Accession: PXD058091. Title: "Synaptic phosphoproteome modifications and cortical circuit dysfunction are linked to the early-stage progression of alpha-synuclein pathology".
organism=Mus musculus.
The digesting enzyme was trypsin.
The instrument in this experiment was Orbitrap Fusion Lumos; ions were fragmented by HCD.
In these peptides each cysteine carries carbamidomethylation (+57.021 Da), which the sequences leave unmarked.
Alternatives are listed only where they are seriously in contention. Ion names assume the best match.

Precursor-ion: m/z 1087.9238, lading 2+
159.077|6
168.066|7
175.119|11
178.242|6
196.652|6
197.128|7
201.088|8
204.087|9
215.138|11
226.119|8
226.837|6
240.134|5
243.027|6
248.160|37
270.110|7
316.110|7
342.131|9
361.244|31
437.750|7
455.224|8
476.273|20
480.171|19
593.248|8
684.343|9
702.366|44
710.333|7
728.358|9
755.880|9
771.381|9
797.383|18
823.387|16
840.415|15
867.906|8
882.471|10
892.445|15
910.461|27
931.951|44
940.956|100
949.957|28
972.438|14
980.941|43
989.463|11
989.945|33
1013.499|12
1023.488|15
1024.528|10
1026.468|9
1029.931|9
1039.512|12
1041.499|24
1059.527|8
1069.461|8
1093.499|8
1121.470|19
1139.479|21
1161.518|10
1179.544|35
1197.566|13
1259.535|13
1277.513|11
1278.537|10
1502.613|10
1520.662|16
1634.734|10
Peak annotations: y6 = 702.366, y2 = 248.160, y3 = 361.244, b8-H3PO4 = 910.461, b9-H3PO4 = 1041.499, b9 = 1139.479, y4 = 476.273, b9-H2O = 1121.470, b7-H3PO4 = 797.383, a2 = 215.138, internal PED = 342.131, y7-H3PO4 = 771.381, b6 = 728.358
Candidate sequences:
1) ELEAERS[Phospho]LMS[Phospho]S[Phospho]PEDLTK	confident, 98%
Theoretical neutral mass: 2173.8293 Da
Source protein: Microtubule-associated protein 1B (Map1b, P14873)
Order taken from the database: E1-R6, S7-M9, P12-E13, T16-K17